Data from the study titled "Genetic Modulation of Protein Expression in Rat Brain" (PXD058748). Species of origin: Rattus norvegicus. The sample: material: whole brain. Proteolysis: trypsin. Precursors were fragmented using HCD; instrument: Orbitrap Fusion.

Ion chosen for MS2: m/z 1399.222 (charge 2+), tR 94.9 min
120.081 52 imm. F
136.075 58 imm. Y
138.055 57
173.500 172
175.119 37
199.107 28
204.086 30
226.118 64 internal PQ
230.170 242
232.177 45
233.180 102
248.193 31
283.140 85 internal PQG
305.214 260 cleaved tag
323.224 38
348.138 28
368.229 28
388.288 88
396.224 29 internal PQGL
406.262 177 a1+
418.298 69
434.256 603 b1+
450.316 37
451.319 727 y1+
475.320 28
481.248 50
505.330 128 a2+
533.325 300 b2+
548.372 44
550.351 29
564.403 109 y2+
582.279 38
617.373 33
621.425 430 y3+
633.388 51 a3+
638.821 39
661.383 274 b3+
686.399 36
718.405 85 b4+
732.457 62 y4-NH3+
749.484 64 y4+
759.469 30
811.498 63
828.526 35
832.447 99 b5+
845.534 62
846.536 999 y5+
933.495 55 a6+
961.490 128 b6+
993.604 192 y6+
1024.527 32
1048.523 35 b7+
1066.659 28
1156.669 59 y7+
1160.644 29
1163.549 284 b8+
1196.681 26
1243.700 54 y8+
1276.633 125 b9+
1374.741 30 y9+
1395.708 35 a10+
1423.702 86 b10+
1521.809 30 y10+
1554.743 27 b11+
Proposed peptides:
* [TMTpro]-EVQGNESDLFMSYFPQGLK[TMTpro] (almost certain, 99%)
Mods: a TMTpro tag on the N-terminus and a TMTpro tag on K19
Monoisotopic mass: 2796.4290 Da
Backbone bonds with an ion: 18 of 18
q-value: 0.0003
Protein's organism: Rattus norvegicus
Order not shown by the fragments: none